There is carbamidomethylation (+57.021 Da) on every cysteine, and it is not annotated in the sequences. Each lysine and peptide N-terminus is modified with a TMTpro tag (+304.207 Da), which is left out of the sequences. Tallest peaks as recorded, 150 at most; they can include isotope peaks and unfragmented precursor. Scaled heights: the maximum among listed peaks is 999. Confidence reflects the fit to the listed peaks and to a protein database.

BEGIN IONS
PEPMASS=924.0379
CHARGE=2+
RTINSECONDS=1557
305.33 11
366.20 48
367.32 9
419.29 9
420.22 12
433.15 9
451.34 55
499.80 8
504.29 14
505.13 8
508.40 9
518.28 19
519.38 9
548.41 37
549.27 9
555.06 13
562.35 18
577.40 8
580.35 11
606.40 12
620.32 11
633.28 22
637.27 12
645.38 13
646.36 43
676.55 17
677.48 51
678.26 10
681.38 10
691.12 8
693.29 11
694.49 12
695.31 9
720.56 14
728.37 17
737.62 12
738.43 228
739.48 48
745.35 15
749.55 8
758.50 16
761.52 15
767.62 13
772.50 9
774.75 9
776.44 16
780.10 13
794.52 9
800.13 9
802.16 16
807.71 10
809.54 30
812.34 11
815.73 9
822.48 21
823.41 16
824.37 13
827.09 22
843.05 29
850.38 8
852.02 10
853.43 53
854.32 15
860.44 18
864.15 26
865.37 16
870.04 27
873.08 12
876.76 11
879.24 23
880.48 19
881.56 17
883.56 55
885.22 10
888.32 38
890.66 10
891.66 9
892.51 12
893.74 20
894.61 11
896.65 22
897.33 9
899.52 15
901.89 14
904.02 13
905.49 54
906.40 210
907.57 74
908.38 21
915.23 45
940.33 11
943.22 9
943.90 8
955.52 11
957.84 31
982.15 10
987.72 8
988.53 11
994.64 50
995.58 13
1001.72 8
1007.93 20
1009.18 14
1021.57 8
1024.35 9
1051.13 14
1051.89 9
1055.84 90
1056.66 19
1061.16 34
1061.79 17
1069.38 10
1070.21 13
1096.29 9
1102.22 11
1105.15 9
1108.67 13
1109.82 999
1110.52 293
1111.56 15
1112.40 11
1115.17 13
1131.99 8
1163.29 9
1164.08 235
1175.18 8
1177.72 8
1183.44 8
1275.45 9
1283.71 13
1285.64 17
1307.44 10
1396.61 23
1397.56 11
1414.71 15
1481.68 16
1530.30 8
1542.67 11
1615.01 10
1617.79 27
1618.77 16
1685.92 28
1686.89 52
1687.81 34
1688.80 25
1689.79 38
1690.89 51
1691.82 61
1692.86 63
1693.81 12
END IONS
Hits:
1. QEKDGTEK, 95%
Modifications: only the fixed ones
Theoretical neutral mass: 1846.0618 Da
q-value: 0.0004
From protein: High mobility group protein HMG-I/HMG-Y (HMGA1, P17096)
Residues: 16-23
Protein's organism: Homo sapiens
Residues whose order the peaks leave open: Q1-K3, G5-E7
Interpreted peaks:
y1	451.34
y4	738.43
y5	853.43
b3	994.64
b4	1109.82
precursor-H2O^2	915.23
y4 13C	739.48
y5 13C	854.32
b3 13C	995.58

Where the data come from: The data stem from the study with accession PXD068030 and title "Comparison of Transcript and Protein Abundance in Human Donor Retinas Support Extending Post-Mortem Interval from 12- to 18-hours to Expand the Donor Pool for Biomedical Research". The sample was taken from Homo sapiens. Experimental condition: material: retina (macular punch inferior to fovea); mixed in multiplex: post-mortem interval 12 h and 18 h, 7 donors; fraction: high pH fraction 23% acetonitrile. Cleavage enzyme: trypsin. The spectra come from Orbitrap Eclipse, and fragmentation was by CID. Fragment tolerance: 0.5 m/z.